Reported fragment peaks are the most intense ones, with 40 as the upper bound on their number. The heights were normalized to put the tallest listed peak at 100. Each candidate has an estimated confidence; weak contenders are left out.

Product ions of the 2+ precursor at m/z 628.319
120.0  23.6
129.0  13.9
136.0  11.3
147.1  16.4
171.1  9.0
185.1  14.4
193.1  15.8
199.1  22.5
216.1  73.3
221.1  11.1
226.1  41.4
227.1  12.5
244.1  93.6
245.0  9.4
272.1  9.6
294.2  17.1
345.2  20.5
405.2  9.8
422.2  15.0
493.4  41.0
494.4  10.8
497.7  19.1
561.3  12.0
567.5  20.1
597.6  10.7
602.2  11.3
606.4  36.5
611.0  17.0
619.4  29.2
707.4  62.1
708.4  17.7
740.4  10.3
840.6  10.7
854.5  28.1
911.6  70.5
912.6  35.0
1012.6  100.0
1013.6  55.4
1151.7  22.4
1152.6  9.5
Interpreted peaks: 120.0 F immonium, 147.1 y1, 216.1 a2, 226.1 b2-H2O, 244.1 b2, 294.2 y2, 345.2 b3, 405.2 y3-NH3, 422.2 y3, 493.4 y4, 494.4 y4 isotope, 606.4 y5, 619.4 p-H2O++, 707.4 y6, 708.4 y6 isotope, 854.5 y7, 911.6 y8, 912.6 y8 isotope, 1012.6 y9, 1013.6 y9 isotope
Peptide matches:
#1 NETGFTLAQFK - secure
PTMs: none | Chemical formula: C57H86N14O18 | Monoisotopic mass: 1254.6245 Da | Share of listed intensity explained: 75% | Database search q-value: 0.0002 | Species: Ruminiclostridium cellulolyticum | Observed mass: 1254.623 Da | Order not fixed by the main ion series: N1-E2

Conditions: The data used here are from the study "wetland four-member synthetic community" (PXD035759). The sample: organism: Ruminiclostridium cellulolyticum + Desulfovibrio vulgaris + Methanospirillum hungatei + Methanosaeta concilii; strain: H10 + Hildenborough + JF-1 + GP6; material: cells (quad-culture cell pellet); medium: modified VM medium with 10 g/L cellulose. The peptides come from proteins digested with trypsin. The instrument was LTQ Orbitrap Elite, and the fragmentation method was HCD. Expect fragment mass errors of up to 0.5 m/z.